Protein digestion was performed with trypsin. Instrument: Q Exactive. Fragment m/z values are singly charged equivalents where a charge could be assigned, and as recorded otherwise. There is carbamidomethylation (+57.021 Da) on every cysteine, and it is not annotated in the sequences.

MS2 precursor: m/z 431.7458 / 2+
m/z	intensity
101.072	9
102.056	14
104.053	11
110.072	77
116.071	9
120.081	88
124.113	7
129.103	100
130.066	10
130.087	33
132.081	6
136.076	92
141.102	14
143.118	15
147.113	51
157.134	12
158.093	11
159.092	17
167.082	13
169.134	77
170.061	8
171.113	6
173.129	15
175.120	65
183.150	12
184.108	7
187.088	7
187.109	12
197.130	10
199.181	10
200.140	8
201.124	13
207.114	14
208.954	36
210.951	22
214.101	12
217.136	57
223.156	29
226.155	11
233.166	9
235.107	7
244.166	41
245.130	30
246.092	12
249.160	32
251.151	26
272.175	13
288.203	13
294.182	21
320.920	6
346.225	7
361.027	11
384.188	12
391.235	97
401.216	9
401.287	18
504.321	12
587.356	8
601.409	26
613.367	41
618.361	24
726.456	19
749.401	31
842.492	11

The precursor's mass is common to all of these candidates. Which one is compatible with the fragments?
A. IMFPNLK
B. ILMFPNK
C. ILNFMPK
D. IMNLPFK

D, i.e. IMNLPFK. Totals of matched b and y ions: 4 for A, 2 for B, 3 for C and 7 for D.

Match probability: 99%
Peak identities: y1-H2O = 129.103, y3 = 391.235, imm. F = 120.081, a2 = 217.136, y1 = 147.113, y1-NH3 = 130.087, y6 = 749.401, b2 = 245.130, y5 = 618.361, y2 = 294.182, y4 = 504.321, imm. M = 104.053